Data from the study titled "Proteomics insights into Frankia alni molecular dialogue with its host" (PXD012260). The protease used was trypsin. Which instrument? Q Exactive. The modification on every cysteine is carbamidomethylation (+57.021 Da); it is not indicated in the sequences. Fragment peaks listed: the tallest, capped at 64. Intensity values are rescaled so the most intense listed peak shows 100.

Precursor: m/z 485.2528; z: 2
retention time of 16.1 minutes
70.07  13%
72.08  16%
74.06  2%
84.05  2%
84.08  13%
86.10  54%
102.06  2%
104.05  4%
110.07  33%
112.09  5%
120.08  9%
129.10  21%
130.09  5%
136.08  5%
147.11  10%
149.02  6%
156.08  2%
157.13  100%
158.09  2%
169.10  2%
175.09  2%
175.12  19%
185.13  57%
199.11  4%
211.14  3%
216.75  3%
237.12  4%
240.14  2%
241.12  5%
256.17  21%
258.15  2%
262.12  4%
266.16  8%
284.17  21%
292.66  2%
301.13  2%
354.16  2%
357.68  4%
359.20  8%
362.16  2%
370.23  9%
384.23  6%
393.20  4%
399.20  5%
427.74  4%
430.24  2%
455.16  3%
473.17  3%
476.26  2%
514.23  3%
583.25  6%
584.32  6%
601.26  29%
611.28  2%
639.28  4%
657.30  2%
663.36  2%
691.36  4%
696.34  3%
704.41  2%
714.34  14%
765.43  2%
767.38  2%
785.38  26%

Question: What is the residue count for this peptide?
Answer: Residue count: 9.

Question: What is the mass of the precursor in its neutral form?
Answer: M = (m/z − 1.00728) × 2 = 968.491 Da.

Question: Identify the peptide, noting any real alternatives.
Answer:
- ALAISDDHK (0.99)

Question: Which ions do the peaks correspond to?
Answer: 84.08 [K-NH3 immonium] | 86.10 [L/I immonium] | 110.07 [H immonium] | 129.10 [y1-H2O] | 130.09 [y1-NH3] | 147.11 [y1] | 157.13 [a2] | 185.13 [b2] | 256.17 [b3] | 266.16 [y2-H2O] | 284.17 [y2] | 301.13 [y5(2+)] | 357.68 [y6(2+)] | 393.20 [y7(2+)] | 399.20 [y3] | 514.23 [y4] | 583.25 [y5-H2O] | 601.26 [y5] | 714.34 [y6] | 785.38 [y7]

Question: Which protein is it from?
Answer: Acyl-CoA dehydrogenase (FRAAL3976, Q0RIP9), residues 47 to 55.

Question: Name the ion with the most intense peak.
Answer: That peak, m/z 157.13, is a2: the first 2 residues (AL), charge 1+, minus CO.

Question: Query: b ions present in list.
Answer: b2 and b3.

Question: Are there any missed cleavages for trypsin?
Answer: No.